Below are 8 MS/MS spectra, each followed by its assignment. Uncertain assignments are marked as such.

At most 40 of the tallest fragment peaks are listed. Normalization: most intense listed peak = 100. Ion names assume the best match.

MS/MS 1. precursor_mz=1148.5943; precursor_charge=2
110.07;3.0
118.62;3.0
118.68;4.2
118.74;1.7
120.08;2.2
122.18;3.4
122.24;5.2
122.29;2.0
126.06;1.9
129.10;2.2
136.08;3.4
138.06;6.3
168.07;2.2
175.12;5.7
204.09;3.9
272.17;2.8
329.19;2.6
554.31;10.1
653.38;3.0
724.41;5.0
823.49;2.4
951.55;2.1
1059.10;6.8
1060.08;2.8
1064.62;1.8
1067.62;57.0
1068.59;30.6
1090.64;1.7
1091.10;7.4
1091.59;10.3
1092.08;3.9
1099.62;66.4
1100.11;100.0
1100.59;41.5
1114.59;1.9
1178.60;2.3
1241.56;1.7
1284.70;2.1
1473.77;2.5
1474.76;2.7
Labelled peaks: y1 = 175.12 | Imm-H = 110.07 | Imm-F = 120.08
Peptide: IQHELRAQAQVEEAEELFR
Certainty: unlikely
Also possible: TQAN(+0.98)HGALQFGDIPTSHLLFK - unlikely; TQ(+0.98)ANHGALQFGDIPTSHLLFK - unlikely; TQANHGALQ(+0.98)FGDIPTSHLLFK - unlikely

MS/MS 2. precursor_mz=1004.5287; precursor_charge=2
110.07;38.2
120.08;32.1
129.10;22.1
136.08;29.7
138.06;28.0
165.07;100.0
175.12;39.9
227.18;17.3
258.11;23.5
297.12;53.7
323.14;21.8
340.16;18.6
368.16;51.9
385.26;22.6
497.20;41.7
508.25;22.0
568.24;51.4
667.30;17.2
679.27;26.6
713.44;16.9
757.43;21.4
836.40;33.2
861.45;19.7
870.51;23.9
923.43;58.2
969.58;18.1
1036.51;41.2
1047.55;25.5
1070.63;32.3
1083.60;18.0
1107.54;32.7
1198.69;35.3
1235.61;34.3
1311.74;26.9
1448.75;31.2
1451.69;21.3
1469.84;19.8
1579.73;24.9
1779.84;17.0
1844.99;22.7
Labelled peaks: no ion series assigned
Peptide: unassigned

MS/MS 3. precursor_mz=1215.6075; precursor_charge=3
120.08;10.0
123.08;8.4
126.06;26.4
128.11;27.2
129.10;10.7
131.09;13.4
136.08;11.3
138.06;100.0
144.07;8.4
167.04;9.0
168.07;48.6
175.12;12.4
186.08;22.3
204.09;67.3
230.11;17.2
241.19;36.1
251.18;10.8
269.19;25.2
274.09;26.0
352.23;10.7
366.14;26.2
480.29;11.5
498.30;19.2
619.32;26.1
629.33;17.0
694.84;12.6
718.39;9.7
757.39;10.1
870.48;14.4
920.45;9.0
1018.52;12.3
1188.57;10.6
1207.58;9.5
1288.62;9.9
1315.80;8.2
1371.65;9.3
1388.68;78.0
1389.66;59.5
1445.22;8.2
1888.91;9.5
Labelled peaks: y6 = 619.32 | y7 = 718.39 | y9 = 1018.52 | y13 = 1388.68 | y13^2 = 694.84 | b2 = 269.19 | b4 = 498.30 | b5 = 629.33 | b6 = 757.39 | b7 = 870.48 | y1-18 = 129.10 | y13-17 = 1371.65 | b2-18 = 251.18 | b3-18 = 352.23 | b4-18 = 480.29 | a1 = 128.11 | a2 = 241.19 | int TQ = 230.11 | Imm-F = 120.08 | Imm-Y = 136.08
Peptide: (+42.01)-LITQMQLSLAESEASLGNTNIPASDHYVGPNGFK
Certainty: unlikely

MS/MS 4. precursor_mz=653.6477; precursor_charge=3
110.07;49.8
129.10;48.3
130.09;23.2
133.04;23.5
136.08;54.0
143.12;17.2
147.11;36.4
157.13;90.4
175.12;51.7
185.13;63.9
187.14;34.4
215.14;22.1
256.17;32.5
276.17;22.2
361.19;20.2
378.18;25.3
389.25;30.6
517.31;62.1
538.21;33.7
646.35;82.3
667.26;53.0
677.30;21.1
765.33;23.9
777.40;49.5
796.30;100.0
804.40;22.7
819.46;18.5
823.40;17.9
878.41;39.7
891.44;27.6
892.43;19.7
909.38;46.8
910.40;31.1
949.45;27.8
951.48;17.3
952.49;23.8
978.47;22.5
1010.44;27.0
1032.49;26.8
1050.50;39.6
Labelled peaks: y1 = 175.12 | y2 = 276.17 | y3 = 389.25 | y4 = 517.31 | y5 = 646.35 | y6 = 777.40 | y7 = 891.44 | y8 = 978.47 | b2 = 185.13 | b7 = 823.40 | y9-17 = 1032.49 | b8-18 = 892.43 | b10-18 = 1050.50 | a2 = 157.13 | int LT-28 = 187.14 | int LT = 215.14 | Imm-H = 110.07
Peptide: LAESH(+57.02)VESASNMEQLTR
Certainty: possible
Also possible: LAESHVE(+57.02)SASNMEQLTR - unlikely; LAE(+57.02)SHVESASNMEQLTR - unlikely
The doubt is over which residue is modified.

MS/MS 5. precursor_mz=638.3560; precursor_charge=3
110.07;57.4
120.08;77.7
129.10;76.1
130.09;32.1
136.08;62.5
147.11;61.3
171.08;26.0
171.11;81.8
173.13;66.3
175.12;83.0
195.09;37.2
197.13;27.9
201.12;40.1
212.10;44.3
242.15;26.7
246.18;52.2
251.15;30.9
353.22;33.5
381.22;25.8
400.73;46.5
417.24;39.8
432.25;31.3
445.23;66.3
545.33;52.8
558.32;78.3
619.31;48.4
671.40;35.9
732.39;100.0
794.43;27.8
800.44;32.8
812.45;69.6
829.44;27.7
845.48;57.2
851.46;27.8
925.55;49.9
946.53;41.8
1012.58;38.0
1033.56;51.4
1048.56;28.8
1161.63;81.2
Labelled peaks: y1 = 147.11 | y2 = 246.18 | y4 = 432.25 | y5 = 545.33 | y8 = 812.45 | y9 = 925.55 | y10 = 1012.58 | b2 = 195.09 | b4 = 445.23 | b5 = 558.32 | b6 = 671.40 | b7 = 800.44 | b7^2 = 400.73 | y1-18 = 129.10 | y1-17 = 130.09 | y8-18 = 794.43 | b14-18^2 = 732.39 | a4 = 417.24 | int GI = 171.11 | int SI-28 = 173.13 | int SI = 201.12 | int HL = 251.15 | int ID(-18.01)GI = 381.22 | Imm-H = 110.07
Peptide: GHLHLLETSID(-18.01)GILADVK
Certainty: probable

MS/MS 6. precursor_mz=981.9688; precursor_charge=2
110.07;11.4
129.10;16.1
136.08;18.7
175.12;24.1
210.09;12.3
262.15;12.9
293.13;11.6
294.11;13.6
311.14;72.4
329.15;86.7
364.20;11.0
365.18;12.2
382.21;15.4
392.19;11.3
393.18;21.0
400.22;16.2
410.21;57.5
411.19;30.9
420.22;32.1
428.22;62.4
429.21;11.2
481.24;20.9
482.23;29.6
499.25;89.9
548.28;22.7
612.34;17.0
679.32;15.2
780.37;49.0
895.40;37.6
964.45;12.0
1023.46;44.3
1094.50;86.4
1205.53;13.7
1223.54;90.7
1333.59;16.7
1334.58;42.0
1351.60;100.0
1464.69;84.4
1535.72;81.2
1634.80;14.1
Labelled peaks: y1 = 175.12 | y2 = 262.15 | y4 = 420.22 | y5 = 548.28 | y6 = 679.32 | y7 = 780.37 | y8 = 895.40 | y9 = 1023.46 | y10 = 1094.50 | y11 = 1223.54 | y12 = 1351.60 | y13 = 1464.69 | y14 = 1535.72 | y15 = 1634.80 | b3 = 329.15 | b4 = 428.22 | b5 = 499.25 | b6 = 612.34 | y11-18 = 1205.53 | y12-18 = 1333.59 | y12-17 = 1334.58 | b2-18 = 210.09 | b3-18 = 311.14 | b4-18 = 410.21 | b4-17 = 411.19 | b5-18 = 481.24 | b5-17 = 482.23 | a4 = 400.22
Peptide: (+42.01)-QGTVALQEAQDTMQGTSR
Certainty: likely

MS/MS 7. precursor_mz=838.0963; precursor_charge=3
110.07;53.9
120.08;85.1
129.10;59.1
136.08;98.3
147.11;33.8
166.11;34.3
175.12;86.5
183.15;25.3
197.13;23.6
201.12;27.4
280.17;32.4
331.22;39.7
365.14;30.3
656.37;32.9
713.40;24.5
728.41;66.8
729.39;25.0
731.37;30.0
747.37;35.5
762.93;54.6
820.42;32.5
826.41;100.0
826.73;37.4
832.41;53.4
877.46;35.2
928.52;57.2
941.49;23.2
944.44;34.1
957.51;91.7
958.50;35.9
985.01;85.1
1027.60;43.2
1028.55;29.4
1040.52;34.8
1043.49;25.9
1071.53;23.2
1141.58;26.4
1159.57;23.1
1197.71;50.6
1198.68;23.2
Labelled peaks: y1 = 175.12 | y6 = 747.37 | y8 = 957.51 | y9 = 1071.53 | b8 = 944.44 | b9 = 1043.49 | b2-18^2 = 120.08 | parent-17^3 = 832.41
Peptide: K(+57.02)ANDITDEVLDGLNPIQTDVER
Certainty: unlikely
Also possible: KANDITDE(+57.02)VLDGLNPIQTDVER - unlikely; KANDITD(+57.02)EVLDGLNPIQTDVER - unlikely; KAND(+57.02)ITDEVLDGLNPIQTDVER - unlikely
The doubt is over which residue is modified.

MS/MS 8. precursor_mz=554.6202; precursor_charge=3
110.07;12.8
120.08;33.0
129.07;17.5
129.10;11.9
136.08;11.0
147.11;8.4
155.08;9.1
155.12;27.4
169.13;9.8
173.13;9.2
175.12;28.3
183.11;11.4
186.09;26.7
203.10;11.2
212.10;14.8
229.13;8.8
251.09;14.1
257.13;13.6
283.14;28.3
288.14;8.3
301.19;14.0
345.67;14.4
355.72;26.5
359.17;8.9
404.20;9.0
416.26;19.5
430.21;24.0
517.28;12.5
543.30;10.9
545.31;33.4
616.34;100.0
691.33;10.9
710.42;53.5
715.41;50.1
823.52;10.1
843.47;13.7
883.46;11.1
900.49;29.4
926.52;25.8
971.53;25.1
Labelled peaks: no ion series assigned
Peptide: not identified

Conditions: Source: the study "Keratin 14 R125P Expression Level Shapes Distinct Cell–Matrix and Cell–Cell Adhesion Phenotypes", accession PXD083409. organism=Homo sapiens. Proteolytic enzyme: trypsin. Mass spectrometer used: Q Exactive HF.